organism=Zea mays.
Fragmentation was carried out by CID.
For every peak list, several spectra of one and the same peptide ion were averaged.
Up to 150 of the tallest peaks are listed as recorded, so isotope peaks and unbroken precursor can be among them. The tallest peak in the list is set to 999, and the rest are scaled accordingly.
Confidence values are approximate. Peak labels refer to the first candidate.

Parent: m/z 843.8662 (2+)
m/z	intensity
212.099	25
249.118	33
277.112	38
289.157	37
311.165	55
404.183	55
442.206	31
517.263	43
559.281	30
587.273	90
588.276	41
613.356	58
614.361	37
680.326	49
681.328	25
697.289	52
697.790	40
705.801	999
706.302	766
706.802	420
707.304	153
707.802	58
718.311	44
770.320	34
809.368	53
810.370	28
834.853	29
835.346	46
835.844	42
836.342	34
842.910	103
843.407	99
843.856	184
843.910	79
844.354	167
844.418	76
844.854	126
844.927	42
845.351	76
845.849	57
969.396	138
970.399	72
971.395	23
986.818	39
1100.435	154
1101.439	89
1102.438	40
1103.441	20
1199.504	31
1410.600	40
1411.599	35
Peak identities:
y(2)	289.157
y(3)	404.183
y(4)	517.263
y(5)	680.326
y(6)	809.368
y(7)	969.396
y(8)	1100.435
y(9)	1199.504
y(11)	1410.600
y(11)²⁺	705.801
y(12)²⁺	770.320
b(2)	277.112
b(5)	587.273
b(6)	718.311
y(11)-NH3²⁺	697.289
a(2)	249.118
a(5)	559.281
precursor-H2O²⁺	834.853
precursor-NH3²⁺	835.346
precursor²⁺	843.856
int PN	212.099
int PNV	311.165
int PNVM	442.206
b(5) iso1	588.276
y(5) iso1	681.328
y(11)-NH3²⁺ iso1	697.790
y(11)²⁺ iso1	706.302
y(11)²⁺ iso2	706.802
y(11)²⁺ iso3	707.304
y(6) iso1	810.370
precursor-NH3²⁺ iso1	835.844
precursor-NH3²⁺ iso2	836.342
precursor²⁺ iso1	844.354
precursor²⁺ iso2	844.854
precursor²⁺ iso3	845.351
y(7) iso1	970.399
y(7) iso2	971.395
y(8) iso1	1101.439
y(8) iso2	1102.438
y(8) iso3	1103.441
y(11) iso1	1411.599
Leading candidate: FEPNVMC[Carbamidomethyl]EYIDNR - 0.99
Calculated mass: 1685.7178 Da; Share of listed intensity explained: 87%; Residues whose order the peaks leave open: P3-N4, N12-R13